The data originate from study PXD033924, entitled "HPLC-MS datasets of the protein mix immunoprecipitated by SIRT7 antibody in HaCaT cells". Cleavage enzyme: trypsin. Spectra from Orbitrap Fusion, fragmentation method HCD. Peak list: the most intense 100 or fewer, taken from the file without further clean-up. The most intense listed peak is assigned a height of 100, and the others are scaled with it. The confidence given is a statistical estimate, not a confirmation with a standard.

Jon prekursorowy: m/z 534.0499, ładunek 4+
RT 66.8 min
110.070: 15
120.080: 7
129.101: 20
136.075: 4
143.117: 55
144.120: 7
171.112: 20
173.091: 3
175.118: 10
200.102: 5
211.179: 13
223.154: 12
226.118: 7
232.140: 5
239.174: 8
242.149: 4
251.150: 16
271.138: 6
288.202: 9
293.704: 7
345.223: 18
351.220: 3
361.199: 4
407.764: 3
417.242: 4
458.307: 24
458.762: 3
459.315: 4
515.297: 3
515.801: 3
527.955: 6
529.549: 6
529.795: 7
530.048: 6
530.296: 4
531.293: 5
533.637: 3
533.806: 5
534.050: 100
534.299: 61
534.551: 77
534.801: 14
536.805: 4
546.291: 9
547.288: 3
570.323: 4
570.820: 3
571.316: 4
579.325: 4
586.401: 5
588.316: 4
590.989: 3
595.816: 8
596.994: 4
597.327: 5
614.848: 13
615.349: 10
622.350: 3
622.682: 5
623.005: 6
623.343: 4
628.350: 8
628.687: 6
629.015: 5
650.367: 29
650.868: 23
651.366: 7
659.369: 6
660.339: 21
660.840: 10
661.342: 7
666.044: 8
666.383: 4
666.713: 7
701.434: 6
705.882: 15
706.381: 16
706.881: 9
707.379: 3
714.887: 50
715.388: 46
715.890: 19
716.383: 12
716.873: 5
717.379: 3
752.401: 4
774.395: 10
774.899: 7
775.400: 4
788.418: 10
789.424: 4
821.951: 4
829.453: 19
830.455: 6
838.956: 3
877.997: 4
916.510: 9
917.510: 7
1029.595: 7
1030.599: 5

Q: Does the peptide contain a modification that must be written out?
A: Yes, modified as follows: deamidation on N13.

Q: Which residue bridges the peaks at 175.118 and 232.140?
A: The step is 57.022; glycine (G) has residue mass 57.021 and matches it.

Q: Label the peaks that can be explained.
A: {"534.05": "precursor^4", "534.55": "precursor^4 2nd isotope", "534.30": "precursor^4 isotope", "458.31": "y4", "660.34": "b11^2", "345.22": "y3", "251.15": "b2", "110.07": "H immonium", "534.80": "precursor^4 3rd isotope", "223.15": "a2", "660.84": "b11^2 isotope", "774.40": "b13^2", "175.12": "y1", "595.82": "b10^2", "666.04": "y17^3", "628.35": "y16^3", "293.70": "y5^2", "774.90": "b13^2 isotope", "529.80": "precursor-NH3^4", "661.34": "b11^2 2nd isotope", "666.71": "y17^3 2nd isotope", "628.69": "y16^3 isotope", "701.43": "y6", "530.05": "precursor-NH3^4 isotope", "529.55": "precursor-H2O^4", "629.02": "y16^3 2nd isotope", "586.40": "y5", "232.14": "y2", "531.29": "b9^2", "716.87": "b12^2", "597.33": "b15^3 isotope", "775.40": "b13^2 2nd isotope", "878.00": "y15^2", "530.30": "precursor-NH3^4 2nd isotope", "666.38": "y17^3 isotope", "596.99": "b15^3", "536.81": "y9^2", "361.20": "b3-H2O", "407.76": "y7^2", "717.38": "b12^2 isotope", "351.22": "y6^2"}

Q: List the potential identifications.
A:
- HLQLAIRNDEELN(deam)KLLGR (99%)

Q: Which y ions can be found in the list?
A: y1, y2, y3, y4, y5, y6, y7, y9, y15, y16 and y17.

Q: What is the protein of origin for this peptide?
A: Histone H2A type 1-B/E (H2AC4, P04908), residues 83 to 100; the same sequence is also encoded elsewhere (other genes: 2).

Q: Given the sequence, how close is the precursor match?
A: Theoretical m/z 534.0498; mass error +0.1 ppm.